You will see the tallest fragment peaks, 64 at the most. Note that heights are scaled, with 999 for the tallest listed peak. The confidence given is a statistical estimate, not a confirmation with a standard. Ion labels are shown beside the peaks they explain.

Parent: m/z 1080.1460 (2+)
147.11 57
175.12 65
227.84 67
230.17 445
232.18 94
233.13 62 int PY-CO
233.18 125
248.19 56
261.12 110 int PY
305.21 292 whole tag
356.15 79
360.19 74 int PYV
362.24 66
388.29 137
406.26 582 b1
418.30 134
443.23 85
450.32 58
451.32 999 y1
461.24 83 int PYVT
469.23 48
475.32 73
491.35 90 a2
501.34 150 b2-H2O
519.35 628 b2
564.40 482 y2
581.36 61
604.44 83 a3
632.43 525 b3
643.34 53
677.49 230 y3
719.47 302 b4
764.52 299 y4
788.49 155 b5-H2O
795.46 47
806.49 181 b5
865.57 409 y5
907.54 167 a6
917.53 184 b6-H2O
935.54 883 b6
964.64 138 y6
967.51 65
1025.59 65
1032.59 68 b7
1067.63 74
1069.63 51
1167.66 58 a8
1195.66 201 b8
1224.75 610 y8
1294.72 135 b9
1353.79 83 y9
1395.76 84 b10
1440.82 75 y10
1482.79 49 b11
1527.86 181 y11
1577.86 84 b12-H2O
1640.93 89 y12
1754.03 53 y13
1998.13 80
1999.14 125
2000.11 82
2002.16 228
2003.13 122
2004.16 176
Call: (tmtpro)-TIISSEPYVTSLLK(tmtpro) 0.99
Modified residues: a TMTpro tag on the N-terminus and a TMTpro tag on K14
Chemical formula: C87[13C]14H169N17[15N]4O29
Mass error: +1.3 ppm
Explained intensity: 76%
Backbone bonds with an ion: 13 of 13
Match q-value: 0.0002
Species: Homo sapiens

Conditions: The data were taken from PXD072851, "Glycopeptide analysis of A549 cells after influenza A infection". Host proteins cross-linked to influenza A haemagglutinin were knocked down by siRNA in A549 cells, and the effect on the host proteome and on haemagglutinin glycosylation after infection was measured. Full proteome and glycopeptide-enriched samples were TMT-labelled, pooled and pre-fractionated before LC-MS/MS; these runs are full-proteome fractions of one TMT set. Sample details: organism: Homo sapiens; influenza A virus; strain: A549; material: cells; fraction: F14. Proteins were subjected to digestion with trypsin. Method used for fragmentation: HCD.